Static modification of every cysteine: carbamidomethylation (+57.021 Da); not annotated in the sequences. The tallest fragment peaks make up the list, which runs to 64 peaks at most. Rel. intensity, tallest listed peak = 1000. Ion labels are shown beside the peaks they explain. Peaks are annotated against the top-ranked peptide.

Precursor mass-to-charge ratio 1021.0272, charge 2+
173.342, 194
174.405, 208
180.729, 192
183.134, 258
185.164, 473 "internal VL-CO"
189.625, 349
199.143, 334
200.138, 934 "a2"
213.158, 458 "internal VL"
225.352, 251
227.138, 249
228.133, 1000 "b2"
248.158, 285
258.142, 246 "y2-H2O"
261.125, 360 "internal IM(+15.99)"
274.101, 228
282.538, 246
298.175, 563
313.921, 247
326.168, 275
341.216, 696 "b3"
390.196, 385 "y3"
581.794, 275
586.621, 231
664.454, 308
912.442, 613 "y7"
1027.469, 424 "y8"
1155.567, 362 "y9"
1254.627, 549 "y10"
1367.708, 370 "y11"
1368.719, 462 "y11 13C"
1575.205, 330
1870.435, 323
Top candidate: NLIM(+15.99)SVLVKDFLFDNEK (confident, 99%)
Modified residues: oxidation on M4; Chemical formula: C93H149N21O28S; Mass error: -9.9 ppm; Explained intensity: 58%; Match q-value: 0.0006; Neutral mass: 2040.040 Da

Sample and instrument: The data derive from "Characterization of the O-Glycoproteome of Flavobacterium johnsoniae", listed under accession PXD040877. Organism: Flavobacterium johnsoniae UW101. Experimental condition: strain: UW101; material: soluble fraction; extract: SDS-PAGE gel bands, trypsin digest. Enzyme: trypsin. Acquired on Orbitrap Fusion Lumos.